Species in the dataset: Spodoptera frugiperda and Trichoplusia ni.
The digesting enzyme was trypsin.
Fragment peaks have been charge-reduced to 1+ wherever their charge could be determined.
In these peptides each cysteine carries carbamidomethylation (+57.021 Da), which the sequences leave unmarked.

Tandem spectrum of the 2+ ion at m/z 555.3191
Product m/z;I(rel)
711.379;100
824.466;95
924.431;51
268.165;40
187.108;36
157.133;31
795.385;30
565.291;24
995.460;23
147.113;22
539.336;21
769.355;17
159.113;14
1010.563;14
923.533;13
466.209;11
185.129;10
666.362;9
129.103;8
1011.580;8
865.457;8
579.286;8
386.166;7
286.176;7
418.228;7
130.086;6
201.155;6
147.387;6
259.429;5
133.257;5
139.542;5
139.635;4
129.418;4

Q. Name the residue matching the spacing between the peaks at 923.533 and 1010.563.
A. Subtraction gives 87.030, which matches the residue mass of serine (S) (87.032).

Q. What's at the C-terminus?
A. Lysine (K).

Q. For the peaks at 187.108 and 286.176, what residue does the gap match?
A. Observed 99.068, residue mass 99.068, matched to valine (V).

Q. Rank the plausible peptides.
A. {"VSVLGDGHVVK": "high, 99%"}

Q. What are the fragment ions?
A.
ion	m/z
y1	147.113
y5	539.336
y7	711.379
y8	824.466
y9	923.533
y10	1010.563
b2	187.108
b3	286.176
y1-H2O	129.103
y1-NH3	130.086
b3-H2O	268.165
a2	159.113

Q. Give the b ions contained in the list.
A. b2 and b3.

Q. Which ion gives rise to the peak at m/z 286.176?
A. The annotation at m/z 286.176 is b3, which stands for the first 3 residues (VSV), charge 1+.

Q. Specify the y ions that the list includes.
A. y1, y5, y7, y8, y9 and y10.